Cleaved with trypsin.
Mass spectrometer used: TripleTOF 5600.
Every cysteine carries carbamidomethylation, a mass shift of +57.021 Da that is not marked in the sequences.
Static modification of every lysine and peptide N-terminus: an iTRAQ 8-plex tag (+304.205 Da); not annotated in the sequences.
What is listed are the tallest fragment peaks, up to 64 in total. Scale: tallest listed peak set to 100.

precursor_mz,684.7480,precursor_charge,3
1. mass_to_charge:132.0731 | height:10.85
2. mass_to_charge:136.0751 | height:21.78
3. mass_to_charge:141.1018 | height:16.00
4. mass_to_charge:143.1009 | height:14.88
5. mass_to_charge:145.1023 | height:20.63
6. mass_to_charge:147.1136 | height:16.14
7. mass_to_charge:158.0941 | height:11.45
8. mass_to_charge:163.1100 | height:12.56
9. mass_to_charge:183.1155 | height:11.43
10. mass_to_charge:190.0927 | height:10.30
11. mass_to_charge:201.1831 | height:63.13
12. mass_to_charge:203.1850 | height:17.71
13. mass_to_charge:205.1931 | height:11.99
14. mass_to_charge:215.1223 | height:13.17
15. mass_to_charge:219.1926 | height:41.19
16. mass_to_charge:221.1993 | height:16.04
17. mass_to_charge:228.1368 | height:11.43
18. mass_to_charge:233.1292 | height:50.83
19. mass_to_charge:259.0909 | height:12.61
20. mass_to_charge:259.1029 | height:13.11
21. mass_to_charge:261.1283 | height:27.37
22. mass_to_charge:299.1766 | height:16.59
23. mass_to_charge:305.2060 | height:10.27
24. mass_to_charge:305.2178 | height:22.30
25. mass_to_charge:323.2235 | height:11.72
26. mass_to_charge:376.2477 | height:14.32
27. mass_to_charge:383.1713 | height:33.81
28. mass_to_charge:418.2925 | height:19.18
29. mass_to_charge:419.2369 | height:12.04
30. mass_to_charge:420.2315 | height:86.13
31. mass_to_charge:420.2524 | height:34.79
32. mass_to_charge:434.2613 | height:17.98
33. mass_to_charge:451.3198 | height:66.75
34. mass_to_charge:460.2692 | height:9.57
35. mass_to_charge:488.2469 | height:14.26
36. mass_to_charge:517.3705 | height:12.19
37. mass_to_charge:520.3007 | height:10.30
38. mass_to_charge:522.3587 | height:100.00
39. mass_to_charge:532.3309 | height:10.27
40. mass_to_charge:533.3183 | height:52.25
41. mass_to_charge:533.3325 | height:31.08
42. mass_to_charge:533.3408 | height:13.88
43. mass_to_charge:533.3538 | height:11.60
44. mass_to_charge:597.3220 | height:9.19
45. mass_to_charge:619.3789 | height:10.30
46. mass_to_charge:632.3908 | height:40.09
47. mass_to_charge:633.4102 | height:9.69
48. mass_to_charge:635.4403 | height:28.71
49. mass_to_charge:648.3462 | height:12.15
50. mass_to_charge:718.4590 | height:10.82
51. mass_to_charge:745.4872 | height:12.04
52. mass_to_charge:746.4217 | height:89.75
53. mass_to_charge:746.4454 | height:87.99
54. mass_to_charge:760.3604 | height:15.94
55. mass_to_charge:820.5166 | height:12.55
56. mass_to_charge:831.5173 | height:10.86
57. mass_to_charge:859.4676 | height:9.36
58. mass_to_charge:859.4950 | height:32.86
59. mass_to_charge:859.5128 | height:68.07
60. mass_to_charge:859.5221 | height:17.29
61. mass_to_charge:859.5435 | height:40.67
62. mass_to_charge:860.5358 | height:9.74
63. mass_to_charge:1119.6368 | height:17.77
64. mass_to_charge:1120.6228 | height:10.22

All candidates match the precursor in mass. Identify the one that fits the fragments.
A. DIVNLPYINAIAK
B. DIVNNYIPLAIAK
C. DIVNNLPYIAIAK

Candidate A, DIVNLPYINAIAK.

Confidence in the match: almost certain
Fragment annotation: imm. Y (136.0751); b1 (420.2315); y1 (451.3198); y2 (522.3587); b2 (533.3183); b3 (632.3908); y3 (635.4403); b4 (746.4454); y5 (820.5166); b5 (859.5221); b7 (1119.6368)